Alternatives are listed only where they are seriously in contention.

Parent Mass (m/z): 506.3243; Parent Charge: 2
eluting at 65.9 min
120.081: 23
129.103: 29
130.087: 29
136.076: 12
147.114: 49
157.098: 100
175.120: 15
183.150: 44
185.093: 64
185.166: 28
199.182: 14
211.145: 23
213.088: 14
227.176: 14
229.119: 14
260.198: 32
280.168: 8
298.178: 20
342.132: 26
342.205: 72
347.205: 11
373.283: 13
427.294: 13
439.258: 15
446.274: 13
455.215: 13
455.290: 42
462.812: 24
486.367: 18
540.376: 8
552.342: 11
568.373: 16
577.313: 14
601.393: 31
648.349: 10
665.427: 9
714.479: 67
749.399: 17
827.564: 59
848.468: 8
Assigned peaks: {"147.11": "y1", "260.20": "y2", "373.28": "y3", "486.37": "y4", "601.39": "y5", "714.48": "y6", "827.56": "y7", "462.81": "y8²⁺", "185.09": "b2", "298.18": "b3", "129.10": "y1-H2O", "130.09": "y1-NH3", "280.17": "b3-H2O", "157.10": "a2", "183.15": "internal PL-CO", "199.18": "internal LI-CO", "211.15": "internal PL", "227.18": "internal LI", "229.12": "internal ID", "342.21": "internal LID", "439.26": "internal PLID", "455.29": "internal LIDL", "552.34": "internal PLIDL", "665.43": "internal PLIDLL"}
Interpretation: SPLIDLLIK - possible or SPLLDLLIK - possible
Mass alone cannot separate the I and L versions.

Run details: The protein sample was treated with trypsin for digestion. Fragmentation: HCD.